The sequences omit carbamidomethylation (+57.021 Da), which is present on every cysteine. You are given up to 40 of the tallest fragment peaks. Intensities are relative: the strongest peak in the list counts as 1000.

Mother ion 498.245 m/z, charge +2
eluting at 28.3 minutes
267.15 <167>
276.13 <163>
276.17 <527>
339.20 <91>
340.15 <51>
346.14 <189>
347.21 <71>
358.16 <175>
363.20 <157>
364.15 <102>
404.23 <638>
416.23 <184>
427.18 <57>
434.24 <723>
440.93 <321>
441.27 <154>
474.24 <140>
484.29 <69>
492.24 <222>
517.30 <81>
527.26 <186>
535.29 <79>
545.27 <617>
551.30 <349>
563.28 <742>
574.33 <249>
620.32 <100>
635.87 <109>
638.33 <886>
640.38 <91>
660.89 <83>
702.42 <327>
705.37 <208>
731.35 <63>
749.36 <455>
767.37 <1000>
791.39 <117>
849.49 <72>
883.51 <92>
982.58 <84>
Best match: DLESFKAW (99%)
Modified residues: none
Molecular formula: C47H66N10O14
Calculated mass: 994.4760 Da
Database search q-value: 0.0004
Source protein: Uncharacterized protein (MXAN_2454, Q1D9J9)
Position in protein: 175-182
Observed mass: 994.475 Da
Specificity: one end was not made by the enzyme
Peak identities: 276.13 y2+ | 340.15 b3-H2O+ | 346.14 int. ESF-H2O | 358.16 b3+ | 363.20 int. SFK | 364.15 int. ESF | 404.23 y3+ | 427.18 b4-H2O+ | 434.24 int. SFKA | 492.24 int. ESFK | 551.30 y4+ | 620.32 y5-H2O+ | 638.33 y5+ | 749.36 y6-H2O+ | 767.37 y6+

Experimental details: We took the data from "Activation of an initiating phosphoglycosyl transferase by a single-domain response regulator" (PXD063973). Sample origin: Myxococcus xanthus DK 1622. Sample conditions: strain: DK1622 background; material: cells. Digestion protease: trypsin. Run on Orbitrap Exploris 480, fragmented with HCD.